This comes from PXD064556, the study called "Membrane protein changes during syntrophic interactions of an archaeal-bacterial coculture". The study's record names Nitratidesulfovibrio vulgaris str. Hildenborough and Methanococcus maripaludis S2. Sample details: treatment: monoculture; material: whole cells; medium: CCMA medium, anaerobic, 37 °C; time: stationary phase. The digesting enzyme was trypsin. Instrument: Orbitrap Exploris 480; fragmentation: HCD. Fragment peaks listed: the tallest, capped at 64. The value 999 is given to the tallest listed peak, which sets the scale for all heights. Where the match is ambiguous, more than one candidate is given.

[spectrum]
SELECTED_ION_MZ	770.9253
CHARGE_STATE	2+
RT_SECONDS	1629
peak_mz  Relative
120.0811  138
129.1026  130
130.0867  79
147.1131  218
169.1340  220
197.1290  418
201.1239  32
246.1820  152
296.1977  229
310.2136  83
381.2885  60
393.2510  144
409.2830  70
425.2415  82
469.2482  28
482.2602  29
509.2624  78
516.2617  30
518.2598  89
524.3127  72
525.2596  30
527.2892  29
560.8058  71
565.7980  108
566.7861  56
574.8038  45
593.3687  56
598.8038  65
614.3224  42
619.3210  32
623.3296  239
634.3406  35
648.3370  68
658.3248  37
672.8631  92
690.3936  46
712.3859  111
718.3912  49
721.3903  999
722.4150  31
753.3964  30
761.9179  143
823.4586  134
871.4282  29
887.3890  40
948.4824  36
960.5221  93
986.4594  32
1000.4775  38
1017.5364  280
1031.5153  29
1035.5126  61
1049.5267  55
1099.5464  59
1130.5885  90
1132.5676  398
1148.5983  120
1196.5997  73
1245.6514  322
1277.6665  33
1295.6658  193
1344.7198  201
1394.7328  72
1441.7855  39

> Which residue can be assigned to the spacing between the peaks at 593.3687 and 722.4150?
A difference of 129.0463 is observed; it matches glutamate (E), residue mass 129.0426.

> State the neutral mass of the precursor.
The neutral mass is 1539.836 Da, from (m/z − 1.00728) × 2.

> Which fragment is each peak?
120.0811 is immonium F, 129.1026 is y1-H2O, 130.0867 is y1-NH3, 147.1131 is y1, 169.1340 is a2, 197.1290 is b2, 201.1239 is int. SI, 246.1820 is y2, 296.1977 is b3, 310.2136 is int. PVI, 381.2885 is a4, 393.2510 is y3, 409.2830 is b4, 425.2415 is int. PVID, 482.2602 is int. PVIDG, 518.2598 is b10++, 524.3127 is b5, 565.7980 is b11-H2O++, 566.7861 is y10++, 574.8038 is b11++, 593.3687 is y5, 614.3224 is y11-H2O++, 619.3210 is int. PVIDGH, 623.3296 is y11++, 648.3370 is b12++, 672.8631 is y12++, 690.3936 is a7, 712.3859 is y13-H2O++, 718.3912 is b7, 721.3903 is y13++, 722.4150 is y6, 761.9179 is parent-H2O++, 823.4586 is y7, 948.4824 is b9, 960.5221 is y8, 1017.5364 is y9, 1035.5126 is b10, 1130.5885 is b11-H2O, 1132.5676 is y10, 1148.5983 is b11, 1245.6514 is y11, 1277.6665 is b12-H2O, 1295.6658 is b12, 1344.7198 is y12, 1394.7328 is b13, 1441.7855 is y13

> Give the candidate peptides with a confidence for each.
1) VPVIDGHTESIFVK	99%